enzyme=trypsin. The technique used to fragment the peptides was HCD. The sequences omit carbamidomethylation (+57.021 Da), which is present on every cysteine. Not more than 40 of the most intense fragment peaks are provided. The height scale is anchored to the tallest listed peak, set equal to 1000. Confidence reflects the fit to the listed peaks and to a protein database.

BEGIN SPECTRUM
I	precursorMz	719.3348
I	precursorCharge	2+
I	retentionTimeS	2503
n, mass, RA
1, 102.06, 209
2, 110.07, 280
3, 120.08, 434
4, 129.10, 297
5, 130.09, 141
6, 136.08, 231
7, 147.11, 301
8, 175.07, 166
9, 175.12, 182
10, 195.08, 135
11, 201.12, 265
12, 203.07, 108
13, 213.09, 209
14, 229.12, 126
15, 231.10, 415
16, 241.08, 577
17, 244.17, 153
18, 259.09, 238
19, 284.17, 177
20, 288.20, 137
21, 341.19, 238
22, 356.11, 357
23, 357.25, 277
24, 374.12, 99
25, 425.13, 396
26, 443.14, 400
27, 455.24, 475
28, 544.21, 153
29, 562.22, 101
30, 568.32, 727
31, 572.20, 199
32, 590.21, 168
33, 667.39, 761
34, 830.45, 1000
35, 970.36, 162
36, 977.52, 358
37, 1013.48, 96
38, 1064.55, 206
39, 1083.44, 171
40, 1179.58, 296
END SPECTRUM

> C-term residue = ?
It is lysine (K).

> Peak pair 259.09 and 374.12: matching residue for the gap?
The distance between the peaks is 115.03, which fits the residue mass of aspartate (D), 115.03.

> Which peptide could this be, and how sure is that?
EEDSFYVINGHK, 0.99

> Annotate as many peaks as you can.
147.11 = y1 +K | 284.17 = y2 +H | 341.19 = y3 +G | 455.24 = y4 +N | 568.32 = y5 +I | 667.39 = y6 +V | 830.45 = y7 +Y | 977.52 = y8 +F | 1064.55 = y9 +S | 1179.58 = y10 +D | 259.09 = b2 +EE | 374.12 = b3 +D | 129.10 = y1-18 | 130.09 = y1-17 | 241.08 = b2-18 | 356.11 = b3-18 | 443.14 = b4-18 | 590.21 = b5-18 | 102.06 = a1 | 231.10 = a2 | 175.07 = internal-DS-28 | 203.07 = internal-DS | 110.07 = immonium H | 120.08 = immonium F | 136.08 = immonium Y

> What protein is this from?
Acyl-CoA dehydrogenase family member 10 (ACAD10, Q6JQN1), residues 813 to 824.